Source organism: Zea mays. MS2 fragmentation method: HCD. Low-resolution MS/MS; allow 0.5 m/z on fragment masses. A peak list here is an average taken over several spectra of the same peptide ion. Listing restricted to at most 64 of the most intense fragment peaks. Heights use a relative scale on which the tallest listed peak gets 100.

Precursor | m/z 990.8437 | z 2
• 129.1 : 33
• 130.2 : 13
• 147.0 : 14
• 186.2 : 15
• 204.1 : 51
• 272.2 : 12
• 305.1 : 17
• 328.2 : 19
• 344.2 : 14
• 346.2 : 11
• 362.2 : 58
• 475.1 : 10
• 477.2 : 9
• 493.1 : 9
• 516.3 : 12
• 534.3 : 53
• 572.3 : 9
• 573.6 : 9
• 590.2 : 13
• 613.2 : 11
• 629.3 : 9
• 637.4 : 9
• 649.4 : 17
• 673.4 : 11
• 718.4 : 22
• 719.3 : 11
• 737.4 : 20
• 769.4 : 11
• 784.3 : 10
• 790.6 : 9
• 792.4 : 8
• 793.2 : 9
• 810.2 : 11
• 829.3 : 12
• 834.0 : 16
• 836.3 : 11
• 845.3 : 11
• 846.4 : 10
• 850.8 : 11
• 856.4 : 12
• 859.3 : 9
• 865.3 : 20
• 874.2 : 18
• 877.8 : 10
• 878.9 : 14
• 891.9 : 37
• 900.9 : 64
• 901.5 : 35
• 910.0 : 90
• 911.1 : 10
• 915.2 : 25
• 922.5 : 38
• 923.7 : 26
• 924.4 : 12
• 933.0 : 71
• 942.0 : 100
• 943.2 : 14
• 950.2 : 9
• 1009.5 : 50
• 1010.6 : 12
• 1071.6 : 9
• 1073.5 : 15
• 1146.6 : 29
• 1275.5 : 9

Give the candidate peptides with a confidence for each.
ESEM(ox)DEHSGFS(ph)DGDGTGK [0.90] / ESEM(ox)DEHS(ph)GFSDGDGTGK [0.10]
These differ only in where the modification sits.

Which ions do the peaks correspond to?
942.0 precursor-H3PO4^2, 362.2 y4, 534.3 y6, 204.1 y2, 1009.5 y11-H3PO4, 922.5 y10-H3PO4, 129.1 y1-H2O, 1146.6 y12-H3PO4, 718.4 y8-H3PO4, 865.3 y9-H3PO4, 737.4 b6, 328.2 b3-H2O, 874.2 b7, 649.4 y7, 305.1 y3, 834.0 y16-H3PO4^2, 186.2 y2-H2O, 147.0 y1, 344.2 y4-H2O, 590.2 b5-H2O, 856.4 b7-H2O, 1010.6 y11-H3PO4 isotope, 516.3 y6-H2O, 769.4 y15-H3PO4^2, 346.2 b3, 475.1 b4-H2O, 1275.5 y13-H3PO4, 477.2 y5, 493.1 b4

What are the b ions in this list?
b3, b4, b6 and b7.